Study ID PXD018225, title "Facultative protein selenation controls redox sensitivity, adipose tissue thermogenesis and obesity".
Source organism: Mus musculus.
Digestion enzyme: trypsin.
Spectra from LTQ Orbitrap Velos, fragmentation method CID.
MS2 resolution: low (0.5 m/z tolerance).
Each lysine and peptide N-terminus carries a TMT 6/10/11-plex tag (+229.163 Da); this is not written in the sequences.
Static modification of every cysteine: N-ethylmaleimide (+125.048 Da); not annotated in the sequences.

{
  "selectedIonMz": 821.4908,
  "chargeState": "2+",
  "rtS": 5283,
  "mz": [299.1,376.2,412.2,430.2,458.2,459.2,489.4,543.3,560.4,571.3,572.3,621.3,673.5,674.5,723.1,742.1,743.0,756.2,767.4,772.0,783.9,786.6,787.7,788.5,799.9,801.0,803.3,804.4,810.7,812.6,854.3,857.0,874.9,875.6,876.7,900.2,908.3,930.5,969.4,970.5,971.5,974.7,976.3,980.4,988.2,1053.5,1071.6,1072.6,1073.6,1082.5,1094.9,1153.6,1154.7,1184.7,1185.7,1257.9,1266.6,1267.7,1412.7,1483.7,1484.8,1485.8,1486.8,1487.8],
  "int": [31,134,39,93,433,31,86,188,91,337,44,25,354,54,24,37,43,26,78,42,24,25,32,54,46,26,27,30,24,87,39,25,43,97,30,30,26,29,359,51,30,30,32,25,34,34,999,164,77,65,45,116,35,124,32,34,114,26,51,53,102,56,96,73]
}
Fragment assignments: 376.2 = y1 +K; 489.4 = y2 +L; 560.4 = y3 +A; 673.5 = y4 +L; 788.5 = y5 +D; 875.6 = y6 +S; 974.7 = y7 +V; 1071.6 = y8 +P; 1184.7 = y9 +I; 458.2 = b1 +C; 571.3 = b2 +I; 767.4 = b4 +PV; 969.4 = b6 +SD; 1082.5 = b7 +L; 1153.6 = b8 +A; 1266.6 = b9 +L; 430.2 = a1; 543.3 = a2; 812.6 = parent-H2O^2; 459.2 = b1 M+1; 572.3 = b2 M+1; 674.5 = y4 M+1; 876.7 = y6 M+1; 970.5 = b6 M+1; 1072.6 = y8 M+1; 1154.7 = b8 M+1; 1185.7 = y9 M+1; 1267.7 = b9 M+1
Possible identities:
  CIPVSDLALK [0.99]
Formula: C69[13C]8H130N14[15N]2O20S; Explained intensity: 75%; From protein: Solute carrier family 49 member 4 (Slc49a4, Q8BFQ6); Protein's organism: Mus musculus; Observed mass: 1640.967 Da